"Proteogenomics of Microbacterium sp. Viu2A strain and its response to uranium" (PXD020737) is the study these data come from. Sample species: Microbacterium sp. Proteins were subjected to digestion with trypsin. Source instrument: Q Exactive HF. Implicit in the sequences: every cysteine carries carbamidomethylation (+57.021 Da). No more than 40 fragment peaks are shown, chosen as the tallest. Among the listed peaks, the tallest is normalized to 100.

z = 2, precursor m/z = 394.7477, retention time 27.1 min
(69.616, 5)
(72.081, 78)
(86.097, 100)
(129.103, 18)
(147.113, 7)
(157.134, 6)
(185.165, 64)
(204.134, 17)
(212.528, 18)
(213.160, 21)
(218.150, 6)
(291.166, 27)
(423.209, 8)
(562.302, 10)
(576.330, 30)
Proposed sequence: VLATISGK
Reliability: 0.99
Next best: none found
Mods: none
Explained intensity: 87%
Bonds covered: 4 of 7
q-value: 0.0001
Observed mass: 787.481 Da
Stretches of unproven order: V1-L2, A3-I5
Annotated peaks: {"72.081": "V immonium", "86.097": "L/I immonium", "129.103": "y1-H2O", "147.113": "y1", "185.165": "a2", "204.134": "y2", "213.160": "b2", "291.166": "y3", "576.330": "y6"}